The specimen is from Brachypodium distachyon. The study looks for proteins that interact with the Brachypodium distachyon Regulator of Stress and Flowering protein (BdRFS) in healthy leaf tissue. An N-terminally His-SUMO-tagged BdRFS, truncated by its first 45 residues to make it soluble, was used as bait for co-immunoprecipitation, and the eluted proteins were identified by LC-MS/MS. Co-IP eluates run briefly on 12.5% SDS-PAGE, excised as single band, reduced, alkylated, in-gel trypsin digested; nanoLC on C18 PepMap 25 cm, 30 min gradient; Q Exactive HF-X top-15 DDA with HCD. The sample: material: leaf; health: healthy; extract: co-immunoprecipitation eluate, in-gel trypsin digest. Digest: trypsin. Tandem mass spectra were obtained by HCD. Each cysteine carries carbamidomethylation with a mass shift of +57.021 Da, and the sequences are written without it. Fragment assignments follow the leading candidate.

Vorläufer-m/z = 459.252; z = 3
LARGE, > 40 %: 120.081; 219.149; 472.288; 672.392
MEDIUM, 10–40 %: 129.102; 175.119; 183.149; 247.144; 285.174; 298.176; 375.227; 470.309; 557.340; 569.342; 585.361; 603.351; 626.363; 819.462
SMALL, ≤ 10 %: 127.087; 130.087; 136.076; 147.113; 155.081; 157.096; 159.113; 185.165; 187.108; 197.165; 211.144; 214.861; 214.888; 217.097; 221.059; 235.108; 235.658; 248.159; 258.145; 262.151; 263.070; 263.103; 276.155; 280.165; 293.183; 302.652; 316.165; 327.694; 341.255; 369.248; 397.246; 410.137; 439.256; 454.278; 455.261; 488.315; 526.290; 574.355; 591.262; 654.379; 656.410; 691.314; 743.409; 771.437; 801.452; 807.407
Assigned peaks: 175.119: y1 | 262.151: y2 | 472.288: y4 | 569.342: y5 | 285.174: y5++ | 626.363: y6 | 341.255: b3 | 603.351: b5 | 807.407: b7 | 454.278: y4-H2O | 455.261: y4-NH3 | 211.144: b2-NH3 | 470.309: b4-H2O | 235.658: b4-H2O++ | 743.409: b7-CH4SO | 127.087: internal-GP-CO | 155.081: internal-GP | 235.108: internal-FD-CO | 263.070: internal-DM(+15.99) | 263.103: internal-FD | 280.165: internal-PIS-H2O | 298.176: internal-PIS | 410.137: internal-FDM(+15.99) | 120.081: F immonium
Putative IDs:
#1 KVLFDM(+15.99)GPPISR - 99%
Chemical formula: C62H102N16O17S; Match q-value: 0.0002; Protein's organism: Brachypodium distachyon; Order not shown by the fragments: K1-L3, F4-D5, P9-I10
Apparently also in the isolation window: VFSPLVEK (2+), giving 147.113: y1 | 247.144: b2 | 276.155: y2 | 375.227: y3 | 585.361: y5 | 672.392: y6 | 819.462: y7